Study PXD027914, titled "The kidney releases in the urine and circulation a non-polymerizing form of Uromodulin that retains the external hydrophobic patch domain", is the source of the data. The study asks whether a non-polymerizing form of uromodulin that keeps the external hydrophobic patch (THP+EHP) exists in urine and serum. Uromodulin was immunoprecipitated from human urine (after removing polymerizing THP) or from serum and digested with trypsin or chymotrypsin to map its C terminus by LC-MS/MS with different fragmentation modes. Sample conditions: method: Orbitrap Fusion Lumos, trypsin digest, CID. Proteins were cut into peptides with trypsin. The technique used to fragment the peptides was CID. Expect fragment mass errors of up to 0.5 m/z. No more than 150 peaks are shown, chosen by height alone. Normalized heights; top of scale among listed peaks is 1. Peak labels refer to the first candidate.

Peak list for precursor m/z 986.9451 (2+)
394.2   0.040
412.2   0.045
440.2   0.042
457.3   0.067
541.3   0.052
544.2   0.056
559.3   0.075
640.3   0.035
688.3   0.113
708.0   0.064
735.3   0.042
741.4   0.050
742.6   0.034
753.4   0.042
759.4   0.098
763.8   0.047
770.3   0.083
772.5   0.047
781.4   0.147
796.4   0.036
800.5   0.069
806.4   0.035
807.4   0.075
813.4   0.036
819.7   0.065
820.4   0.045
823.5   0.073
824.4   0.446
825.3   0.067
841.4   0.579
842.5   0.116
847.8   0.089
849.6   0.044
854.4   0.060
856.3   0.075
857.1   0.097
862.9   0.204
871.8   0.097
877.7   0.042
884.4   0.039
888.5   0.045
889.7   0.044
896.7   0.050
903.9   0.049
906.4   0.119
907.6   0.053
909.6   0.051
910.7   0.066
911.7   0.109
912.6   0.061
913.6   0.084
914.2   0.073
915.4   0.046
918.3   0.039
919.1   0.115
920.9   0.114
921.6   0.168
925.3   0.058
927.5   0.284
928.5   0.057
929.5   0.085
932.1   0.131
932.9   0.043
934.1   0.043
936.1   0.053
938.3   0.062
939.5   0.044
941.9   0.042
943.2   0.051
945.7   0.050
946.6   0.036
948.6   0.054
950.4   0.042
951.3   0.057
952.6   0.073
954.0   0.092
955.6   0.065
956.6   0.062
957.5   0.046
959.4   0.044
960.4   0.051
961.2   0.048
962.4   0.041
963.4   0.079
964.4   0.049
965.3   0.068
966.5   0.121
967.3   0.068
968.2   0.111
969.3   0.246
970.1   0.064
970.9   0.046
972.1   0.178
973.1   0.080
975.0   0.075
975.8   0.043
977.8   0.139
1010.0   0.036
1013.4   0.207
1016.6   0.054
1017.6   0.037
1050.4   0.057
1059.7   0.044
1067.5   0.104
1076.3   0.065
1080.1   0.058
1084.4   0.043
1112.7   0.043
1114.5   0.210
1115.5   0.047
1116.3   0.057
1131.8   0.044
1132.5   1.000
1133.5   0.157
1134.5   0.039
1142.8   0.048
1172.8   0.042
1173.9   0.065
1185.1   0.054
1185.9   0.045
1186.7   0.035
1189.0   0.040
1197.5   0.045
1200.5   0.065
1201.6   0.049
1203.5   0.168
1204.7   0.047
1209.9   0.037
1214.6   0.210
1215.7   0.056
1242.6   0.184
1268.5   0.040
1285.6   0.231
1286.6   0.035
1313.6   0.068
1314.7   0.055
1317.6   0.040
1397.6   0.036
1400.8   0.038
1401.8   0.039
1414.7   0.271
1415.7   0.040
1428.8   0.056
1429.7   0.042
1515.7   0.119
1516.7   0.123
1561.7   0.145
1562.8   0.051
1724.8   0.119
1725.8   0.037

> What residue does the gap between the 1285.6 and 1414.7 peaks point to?
Between the peaks lies a gap of 129.1, matching glutamate (E), for which the residue mass is 129.0.

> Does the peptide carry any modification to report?
Negative.

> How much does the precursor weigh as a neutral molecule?
1971.876 Da = 2 × (m/z − 1.00728).

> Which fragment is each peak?
y3 412.2
y4 559.3
y5 688.3
y6 759.4
y7 906.4
y9 1132.5
y10 1203.5
y11 1317.6
b7 770.3
b8 841.4
b10 1067.5
b11 1214.6
b12 1285.6
b13 1414.7
b14 1561.7
b15 1724.8
y3-H2O 394.2
y9-H2O 1114.5
b7-NH3 753.4
b8-H2O 823.5
b8-NH3 824.4
b11-NH3 1197.5
b12-NH3 1268.5
b13-NH3 1397.6
prec-H2O(2+) 977.8
b8-NH3 iso1 825.3
b8 iso1 842.5
y7 iso1 907.6
y9-H2O iso1 1115.5
y9 iso1 1133.5
y10 iso1 1204.7
b11 iso1 1215.7
b12 iso1 1286.6
b13 iso1 1415.7
b14 iso1 1562.8
b15 iso1 1725.8

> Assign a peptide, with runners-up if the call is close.
VLDVNDNAPEFAEFYET
Conf.: 0.99